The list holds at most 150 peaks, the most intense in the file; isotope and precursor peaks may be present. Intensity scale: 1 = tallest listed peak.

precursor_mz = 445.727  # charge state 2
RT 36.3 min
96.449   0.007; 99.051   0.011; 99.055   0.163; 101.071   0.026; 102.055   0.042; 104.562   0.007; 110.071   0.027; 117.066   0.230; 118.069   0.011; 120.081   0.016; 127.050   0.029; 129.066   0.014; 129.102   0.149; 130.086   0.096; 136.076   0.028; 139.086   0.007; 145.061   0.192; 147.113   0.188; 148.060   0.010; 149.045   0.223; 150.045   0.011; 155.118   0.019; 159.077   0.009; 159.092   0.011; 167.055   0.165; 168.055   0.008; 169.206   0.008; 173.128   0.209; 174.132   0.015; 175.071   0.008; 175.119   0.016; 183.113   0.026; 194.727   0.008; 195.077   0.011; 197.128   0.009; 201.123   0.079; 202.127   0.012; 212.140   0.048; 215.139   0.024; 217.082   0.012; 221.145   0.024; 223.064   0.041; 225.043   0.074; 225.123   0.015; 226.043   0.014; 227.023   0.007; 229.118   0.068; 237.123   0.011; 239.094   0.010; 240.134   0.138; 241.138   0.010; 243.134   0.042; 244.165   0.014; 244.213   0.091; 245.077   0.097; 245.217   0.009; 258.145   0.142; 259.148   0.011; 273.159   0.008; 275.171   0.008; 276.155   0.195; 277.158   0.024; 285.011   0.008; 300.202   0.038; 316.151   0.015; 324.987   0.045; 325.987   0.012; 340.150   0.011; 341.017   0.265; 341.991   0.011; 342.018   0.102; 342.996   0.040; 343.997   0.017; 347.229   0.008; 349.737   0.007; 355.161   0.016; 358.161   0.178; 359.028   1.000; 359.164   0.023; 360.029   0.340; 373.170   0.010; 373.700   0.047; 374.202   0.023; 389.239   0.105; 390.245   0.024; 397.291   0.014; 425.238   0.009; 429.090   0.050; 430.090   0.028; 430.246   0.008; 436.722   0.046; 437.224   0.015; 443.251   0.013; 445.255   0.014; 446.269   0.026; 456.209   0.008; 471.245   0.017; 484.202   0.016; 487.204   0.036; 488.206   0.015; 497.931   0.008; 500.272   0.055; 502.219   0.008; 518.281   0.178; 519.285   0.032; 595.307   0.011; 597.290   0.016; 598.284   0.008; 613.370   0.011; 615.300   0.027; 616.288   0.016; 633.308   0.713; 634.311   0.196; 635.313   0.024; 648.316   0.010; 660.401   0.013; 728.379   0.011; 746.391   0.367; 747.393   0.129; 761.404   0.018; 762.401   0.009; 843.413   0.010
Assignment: GSLDEIEK (very high, 99%)
Modified residues: none
Chemical formula: C37H63N9O16
Calculated mass: 889.4393 Da
Share of listed intensity explained: 57%
Bonds covered: 6 of 7
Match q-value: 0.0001
Peak assignments: 147.113 y1; 276.155 y2; 389.239 y3; 518.281 y4; 633.308 y5; 746.391 y6; 373.700 y6^2+; 145.061 b2; 258.145 b3; 373.170 b4; 502.219 b5; 615.300 b6; 129.102 y1-H2O; 130.086 y1-NH3; 500.272 y4-H2O; 616.288 y5-NH3; 728.379 y6-H2O; 127.050 b2-H2O; 240.134 b3-H2O; 355.161 b4-H2O; 484.202 b5-H2O; 597.290 b6-H2O; 117.066 a2; 436.722 precursor-H2O^2+; 173.128 int. SL-CO; 183.113 int. SL-H2O; 201.123 int. SL; 215.139 int. EI-CO; 217.082 int. DE-CO; 225.123 int. EI-H2O; 229.118 int. LD; 243.134 int. EI; 245.077 int. DE; 316.151 int. SLD; 340.150 int. LDE-H2O; 358.161 int. LDE; 471.245 int. LDEI; 487.204 int. DEIE; 102.055 imm. E; 118.069 a2 iso1; 174.132 int. SL-CO iso1; 202.127 int. SL iso1; 241.138 b3-H2O iso1; 259.148 b3 iso1; 277.158 y2 iso1; 359.164 int. LDE iso1; 374.202 y6^2+ iso1; 390.245 y3 iso1; 437.224 precursor-H2O^2+ iso1; 488.206 int. DEIE iso1; 519.285 y4 iso1; 634.311 y5 iso1; 635.313 y5 iso2; 747.393 y6 iso1

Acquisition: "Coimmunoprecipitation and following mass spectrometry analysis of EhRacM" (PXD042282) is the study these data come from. The origin of the sample is Entamoeba histolytica HM-1:IMSS. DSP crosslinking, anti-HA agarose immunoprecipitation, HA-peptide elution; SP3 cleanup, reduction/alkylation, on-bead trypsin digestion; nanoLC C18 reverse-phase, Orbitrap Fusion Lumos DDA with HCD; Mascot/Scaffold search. Sample details: strain: HM-1:IMSS; material: trophozoites; genotype: HA-EhRacM overexpression; treatment: DSP crosslinking; medium: BIS medium; extract: anti-HA co-immunoprecipitation eluate. For digestion, trypsin was used. MS used: Orbitrap Fusion Lumos.